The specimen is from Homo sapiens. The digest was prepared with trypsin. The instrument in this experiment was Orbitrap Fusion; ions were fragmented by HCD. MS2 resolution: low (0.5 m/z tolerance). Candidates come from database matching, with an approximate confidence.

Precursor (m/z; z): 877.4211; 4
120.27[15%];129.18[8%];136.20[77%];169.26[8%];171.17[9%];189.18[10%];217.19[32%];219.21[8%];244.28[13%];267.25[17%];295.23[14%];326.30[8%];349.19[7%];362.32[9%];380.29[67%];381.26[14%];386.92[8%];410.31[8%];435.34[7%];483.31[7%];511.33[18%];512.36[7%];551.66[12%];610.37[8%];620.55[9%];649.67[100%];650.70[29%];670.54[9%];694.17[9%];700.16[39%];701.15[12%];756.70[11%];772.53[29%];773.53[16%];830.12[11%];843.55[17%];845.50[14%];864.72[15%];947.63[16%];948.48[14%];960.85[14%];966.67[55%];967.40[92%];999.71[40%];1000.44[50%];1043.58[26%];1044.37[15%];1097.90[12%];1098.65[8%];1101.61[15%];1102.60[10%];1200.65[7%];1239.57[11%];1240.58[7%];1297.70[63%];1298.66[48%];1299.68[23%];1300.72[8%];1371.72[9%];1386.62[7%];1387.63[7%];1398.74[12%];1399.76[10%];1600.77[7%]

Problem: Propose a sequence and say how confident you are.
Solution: TDYMVGSYGPRAEEYEFLTPVEEAPKGMLAR
Assignment confidence: almost certain
Could also be: none

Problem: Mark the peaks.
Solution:
- 772.53: y7
- 386.92: y7++
- 843.55: y8
- 1101.61: y10
- 1200.65: y11
- 1297.70: y12
- 1398.74: y13
- 700.16: y13++
- 756.70: y14++
- 830.12: y15++
- 694.17: y18+++
- 845.50: y22+++
- 947.63: y25+++
- 966.67: y26+++
- 999.71: y27+++
- 1097.90: y29+++
- 217.19: b2
- 380.29: b3
- 511.33: b4
- 610.37: b5
- 189.18: a2
- 483.31: a4
- 649.67: y12++ or b12++
- 1043.58: y28+++ or a10
- 120.27: immonium F
- 136.20: immonium Y
- 381.26: b3 iso1
- 512.36: b4 iso1
- 773.53: y7 iso1
- 1102.60: y10 iso1
- 1399.76: y13 iso1